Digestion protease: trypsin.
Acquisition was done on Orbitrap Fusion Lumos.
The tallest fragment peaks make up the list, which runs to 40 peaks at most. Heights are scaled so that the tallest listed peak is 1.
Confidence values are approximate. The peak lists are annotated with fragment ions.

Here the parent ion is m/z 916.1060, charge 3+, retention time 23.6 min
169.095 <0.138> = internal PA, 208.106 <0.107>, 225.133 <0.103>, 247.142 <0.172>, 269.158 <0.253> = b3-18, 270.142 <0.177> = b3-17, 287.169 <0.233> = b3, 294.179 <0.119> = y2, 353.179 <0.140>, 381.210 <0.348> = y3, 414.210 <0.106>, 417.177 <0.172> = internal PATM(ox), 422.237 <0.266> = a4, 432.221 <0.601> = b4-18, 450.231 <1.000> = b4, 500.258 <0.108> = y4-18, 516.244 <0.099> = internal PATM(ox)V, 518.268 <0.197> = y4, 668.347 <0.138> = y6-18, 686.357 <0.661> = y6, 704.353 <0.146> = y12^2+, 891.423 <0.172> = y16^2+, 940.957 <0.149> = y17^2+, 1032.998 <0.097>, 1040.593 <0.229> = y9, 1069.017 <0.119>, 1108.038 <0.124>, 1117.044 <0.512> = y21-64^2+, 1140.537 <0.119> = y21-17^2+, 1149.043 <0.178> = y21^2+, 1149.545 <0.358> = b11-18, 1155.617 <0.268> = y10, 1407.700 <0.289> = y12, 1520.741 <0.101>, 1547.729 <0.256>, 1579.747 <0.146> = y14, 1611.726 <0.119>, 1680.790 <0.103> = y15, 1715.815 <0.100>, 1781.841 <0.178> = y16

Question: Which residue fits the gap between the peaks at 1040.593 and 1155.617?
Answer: The interval measures 115.024 and matches aspartate (D), residue mass 115.027.

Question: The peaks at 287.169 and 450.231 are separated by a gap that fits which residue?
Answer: Gap: 163.062 | Match: tyrosine (Y) | Residue mass: 163.063

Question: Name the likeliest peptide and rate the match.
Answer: GTKYPATM(ox)VTTGDHDDRVVPAHSFK (firm, 99%)

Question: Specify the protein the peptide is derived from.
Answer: prolyl oligopeptidase (Fjoh_1313, A5FKD2), residues 619 to 643.